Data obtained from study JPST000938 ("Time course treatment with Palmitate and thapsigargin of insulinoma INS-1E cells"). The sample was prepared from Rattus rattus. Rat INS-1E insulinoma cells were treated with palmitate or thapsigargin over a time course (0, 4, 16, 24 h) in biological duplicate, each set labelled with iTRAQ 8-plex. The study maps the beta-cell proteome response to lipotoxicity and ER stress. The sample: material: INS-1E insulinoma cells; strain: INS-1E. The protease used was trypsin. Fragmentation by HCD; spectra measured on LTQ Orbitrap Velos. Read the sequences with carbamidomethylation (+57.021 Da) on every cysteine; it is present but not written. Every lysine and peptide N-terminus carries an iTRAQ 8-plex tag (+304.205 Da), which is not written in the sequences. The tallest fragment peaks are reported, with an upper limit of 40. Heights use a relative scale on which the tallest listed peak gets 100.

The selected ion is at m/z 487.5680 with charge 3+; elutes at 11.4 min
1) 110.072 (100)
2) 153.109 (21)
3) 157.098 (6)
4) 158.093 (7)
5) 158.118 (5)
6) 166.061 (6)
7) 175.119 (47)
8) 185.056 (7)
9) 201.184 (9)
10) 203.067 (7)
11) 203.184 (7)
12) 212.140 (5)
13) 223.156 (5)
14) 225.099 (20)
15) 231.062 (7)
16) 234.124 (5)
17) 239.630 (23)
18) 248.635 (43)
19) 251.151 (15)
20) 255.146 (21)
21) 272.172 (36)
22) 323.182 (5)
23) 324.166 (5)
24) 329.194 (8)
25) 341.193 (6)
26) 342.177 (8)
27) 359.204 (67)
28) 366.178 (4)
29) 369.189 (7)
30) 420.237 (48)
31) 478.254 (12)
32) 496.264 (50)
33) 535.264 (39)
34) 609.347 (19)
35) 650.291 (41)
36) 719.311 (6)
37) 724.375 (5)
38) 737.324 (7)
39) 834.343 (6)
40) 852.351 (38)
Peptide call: DDDSDLHSPR (confidence 99%)
Modified residues: only the fixed ones | Formula: C52[13C]7H93N18[15N]O24 | Theoretical neutral mass: 1459.6846 Da | Mass error: -1.7 ppm | Share of listed intensity explained: 89% | Observed mass: 1459.682 Da
Ions assigned:
1) 110.072 (100) = Imm-H
2) 153.109 (21) = unassigned
3) 157.098 (6) = unassigned
4) 158.093 (7) = y1-NH3
5) 158.118 (5) = unassigned
6) 166.061 (6) = unassigned
7) 175.119 (47) = y1
8) 185.056 (7) = internal DS-H2O
9) 201.184 (9) = unassigned
10) 203.067 (7) = internal DS
11) 203.184 (7) = unassigned
12) 212.140 (5) = unassigned
13) 223.156 (5) = internal LH-CO
14) 225.099 (20) = internal HS
15) 231.062 (7) = internal DD
16) 234.124 (5) = unassigned
17) 239.630 (23) = y4-H2O++
18) 248.635 (43) = y4++
19) 251.151 (15) = internal LH
20) 255.146 (21) = y2-NH3
21) 272.172 (36) = y2
22) 323.182 (5) = unassigned
23) 324.166 (5) = unassigned
24) 329.194 (8) = unassigned
25) 341.193 (6) = y3-H2O
26) 342.177 (8) = y3-NH3
27) 359.204 (67) = y3
28) 366.178 (4) = internal DLH
29) 369.189 (7) = unassigned
30) 420.237 (48) = b1
31) 478.254 (12) = y4-H2O
32) 496.264 (50) = y4
33) 535.264 (39) = b2
34) 609.347 (19) = y5
35) 650.291 (41) = b3
36) 719.311 (6) = b4-H2O
37) 724.375 (5) = y6
38) 737.324 (7) = b4
39) 834.343 (6) = b5-H2O
40) 852.351 (38) = b5